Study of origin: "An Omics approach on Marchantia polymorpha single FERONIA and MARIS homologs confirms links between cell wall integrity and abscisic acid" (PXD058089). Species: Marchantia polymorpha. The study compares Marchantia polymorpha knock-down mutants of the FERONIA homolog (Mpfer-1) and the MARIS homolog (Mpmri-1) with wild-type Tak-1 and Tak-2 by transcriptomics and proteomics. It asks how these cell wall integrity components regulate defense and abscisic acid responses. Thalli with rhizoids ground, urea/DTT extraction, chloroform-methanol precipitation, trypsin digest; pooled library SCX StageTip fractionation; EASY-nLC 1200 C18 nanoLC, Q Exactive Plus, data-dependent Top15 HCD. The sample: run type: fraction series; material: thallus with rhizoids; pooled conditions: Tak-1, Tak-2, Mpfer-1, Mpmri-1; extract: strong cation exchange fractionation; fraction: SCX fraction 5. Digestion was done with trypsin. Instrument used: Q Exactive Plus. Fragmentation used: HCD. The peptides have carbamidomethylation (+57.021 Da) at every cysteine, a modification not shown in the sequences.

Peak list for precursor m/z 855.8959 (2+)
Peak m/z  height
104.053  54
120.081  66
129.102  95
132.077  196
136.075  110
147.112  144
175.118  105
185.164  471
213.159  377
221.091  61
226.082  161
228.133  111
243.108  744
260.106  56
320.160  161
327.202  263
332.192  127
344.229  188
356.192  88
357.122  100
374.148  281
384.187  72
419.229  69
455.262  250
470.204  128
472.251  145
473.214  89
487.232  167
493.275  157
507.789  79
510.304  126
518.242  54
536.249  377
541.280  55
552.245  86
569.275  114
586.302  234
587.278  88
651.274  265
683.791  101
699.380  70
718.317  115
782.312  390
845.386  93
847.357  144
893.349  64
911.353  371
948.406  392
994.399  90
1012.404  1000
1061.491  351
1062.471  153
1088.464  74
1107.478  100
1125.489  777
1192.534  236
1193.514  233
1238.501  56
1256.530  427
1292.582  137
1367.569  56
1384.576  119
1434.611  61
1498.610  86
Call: VLNQMLTEMDGM(ox)NAK
Chance of being right: 0.50
Other candidates: VLNQMITEMDGM(ox)NAK (prob. 0.50)
Matched peaks (first sequence):
ion	m/z
y(1)	147.112
y(3)	332.192
y(5)	536.249
y(6)	651.274
y(7)	782.312
y(8)	911.353
y(9)	1012.404
y(10)	1125.489
y(11)	1256.530
y(12)	1384.576
y(13)	1498.610
b(2)	213.159
b(3)	327.202
b(4)	455.262
b(5)	586.302
b(6)	699.380
y(1)-H2O	129.102
y(5)-CH4SO	472.251
y(6)-CH4SO	587.278
y(7)-CH4SO	718.317
y(8)-CH4SO	847.357
y(8)-H2O	893.349
y(9)-CH4SO	948.406
y(9)-H2O	994.399
y(10)-CH4SO	1061.491
y(10)-H2O	1107.478
y(11)-CH4SO	1192.534
y(11)-H2O	1238.501
y(12)-NH3	1367.569
y(12)-H2O^2	683.791
b(5)-NH3	569.275
a(2)	185.164
int. LN	228.133
int. NQ	243.108
int. QM	260.106
int. LNQ	356.192
int. NQM	374.148
int. LNQM	487.232
immonium M	104.053